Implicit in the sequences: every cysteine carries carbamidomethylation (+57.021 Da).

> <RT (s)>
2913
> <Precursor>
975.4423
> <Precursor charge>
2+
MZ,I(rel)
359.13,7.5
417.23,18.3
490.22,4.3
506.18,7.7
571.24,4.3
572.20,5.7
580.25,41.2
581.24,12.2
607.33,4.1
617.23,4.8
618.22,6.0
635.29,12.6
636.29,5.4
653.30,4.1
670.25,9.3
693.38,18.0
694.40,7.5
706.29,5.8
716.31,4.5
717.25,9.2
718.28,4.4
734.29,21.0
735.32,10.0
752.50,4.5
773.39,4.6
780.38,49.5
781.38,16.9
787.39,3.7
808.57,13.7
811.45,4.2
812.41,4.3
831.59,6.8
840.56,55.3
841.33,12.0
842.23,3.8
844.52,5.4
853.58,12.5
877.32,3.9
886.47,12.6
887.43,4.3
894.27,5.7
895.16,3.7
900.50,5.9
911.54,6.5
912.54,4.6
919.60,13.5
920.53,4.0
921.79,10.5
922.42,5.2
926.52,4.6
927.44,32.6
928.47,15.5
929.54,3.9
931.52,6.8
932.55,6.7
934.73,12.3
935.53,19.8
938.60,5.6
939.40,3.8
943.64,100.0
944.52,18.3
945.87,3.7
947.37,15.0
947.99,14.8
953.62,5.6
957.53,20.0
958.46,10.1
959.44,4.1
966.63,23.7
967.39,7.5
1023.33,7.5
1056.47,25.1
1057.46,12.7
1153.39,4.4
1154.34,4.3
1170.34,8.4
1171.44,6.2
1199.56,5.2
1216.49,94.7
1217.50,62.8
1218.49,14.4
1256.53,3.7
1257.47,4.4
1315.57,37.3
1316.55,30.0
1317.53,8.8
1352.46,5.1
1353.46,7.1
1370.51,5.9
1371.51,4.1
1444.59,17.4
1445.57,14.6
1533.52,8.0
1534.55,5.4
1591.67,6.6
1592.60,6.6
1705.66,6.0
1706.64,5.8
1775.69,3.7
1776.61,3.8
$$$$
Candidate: PFNM(+15.99)EVCEFSLYLER (high, 99%)
Modified residues: oxidation on M4 | Elemental formula: C87H128N20O27S2 | Precursor error: +0.1 ppm | Matched intensity: 60% | Cleavage: one end was not made by the enzyme
What each peak is:
| m/z | ion |
|---|---|
| 417.23 | y3 |
| 580.25 | y4 |
| 693.38 | y5 |
| 780.38 | y6 |
| 927.44 | y7 |
| 1056.47 | y8 |
| 1216.49 | y9 |
| 1315.57 | y10 |
| 1444.59 | y11 |
| 1591.67 | y12 |
| 1705.66 | y13 |
| 853.58 | y13^2 |
| 359.13 | b3 |
| 506.18 | b4 |
| 635.29 | b5 |
| 734.29 | b6 |
| 894.27 | b7 |
| 1023.33 | b8 |
| 1170.34 | b9 |
| 1257.47 | b10 |
| 1370.51 | b11 |
| 1533.52 | b12 |
| 1775.69 | b14 |
| 1199.56 | y9-17 |
| 617.23 | b5-18 |
| 618.22 | b5-17 |
| 716.31 | b6-18 |
| 717.25 | b6-17 |
| 877.32 | b7-17 |
| 1153.39 | b9-17 |
| 1352.46 | b11-18 |
| 1353.46 | b11-17 |
| 607.33 | a5 |
| 706.29 | a6 |
| 966.63 | precursor-18^2 |
| 581.24 | y4 M+1 |
| 636.29 | b5 M+1 |
| 694.40 | y5 M+1 |
| 718.28 | b6-17 M+1 |
| 735.32 | b6 M+1 |
| 781.38 | y6 M+1 |
| 895.16 | b7 M+1 |
| 928.47 | y7 M+1 |
| 1057.46 | y8 M+1 |
| 1171.44 | b9 M+1 |
| 1217.50 | y9 M+1 |
| 1316.55 | y10 M+1 |
| 1371.51 | b11 M+1 |
| 1445.57 | y11 M+1 |
| 1534.55 | b12 M+1 |
| 1592.60 | y12 M+1 |
| 1706.64 | y13 M+1 |
| 1776.61 | b14 M+1 |

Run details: Setup: Orbitrap Fusion ETD, CID. Fragment tolerance: 0.5 m/z. The peptides are synthetic standards.